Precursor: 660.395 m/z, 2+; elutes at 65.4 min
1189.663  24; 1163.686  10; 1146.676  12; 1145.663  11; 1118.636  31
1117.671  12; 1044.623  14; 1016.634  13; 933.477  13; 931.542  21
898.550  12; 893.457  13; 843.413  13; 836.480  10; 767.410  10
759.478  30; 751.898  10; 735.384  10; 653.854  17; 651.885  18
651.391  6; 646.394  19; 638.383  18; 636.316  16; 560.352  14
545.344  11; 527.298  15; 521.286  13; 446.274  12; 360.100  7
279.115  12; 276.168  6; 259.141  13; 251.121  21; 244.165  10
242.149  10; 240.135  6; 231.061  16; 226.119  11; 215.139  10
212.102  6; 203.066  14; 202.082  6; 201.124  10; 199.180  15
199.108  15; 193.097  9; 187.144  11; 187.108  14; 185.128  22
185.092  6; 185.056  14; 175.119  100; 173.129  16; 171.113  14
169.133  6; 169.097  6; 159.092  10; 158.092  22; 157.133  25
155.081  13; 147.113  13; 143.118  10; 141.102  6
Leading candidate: IAGYRLTVGLTR - high
Elemental formula: C59H102N18O16; Monoisotopic mass: 1318.7721 Da; Share of listed intensity explained: 55%; Bond coverage: 9 of 11; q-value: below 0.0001
Peak annotations:
y1+	175.119
y2+	276.168
y4+	446.274
y5+	545.344
y6+	646.394
y7+	759.478
b2+	185.128
b3+	242.149
b9+	931.542
b10+	1044.623
b11+	1145.663
y1-NH3+	158.092
y2-NH3+	259.141
y8-NH3+	898.550
y10-NH3+	1118.636
y11-NH3+	1189.663
a2+	157.133
a10+	1016.634
a11+	1117.671
prec-H2O++	651.391
prec-NH3++	651.885
internal GL-CO	143.118
internal GL	171.113
internal TV-CO	173.129
internal LT-CO	187.144
internal TV	201.124
internal LT	215.139
b11+ M+1	1146.676

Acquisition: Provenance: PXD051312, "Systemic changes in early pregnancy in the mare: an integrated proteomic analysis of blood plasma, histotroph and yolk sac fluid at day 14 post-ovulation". The material is from Equus caballus. Proteins were subjected to digestion with trypsin. Tandem mass spectra were obtained by HCD.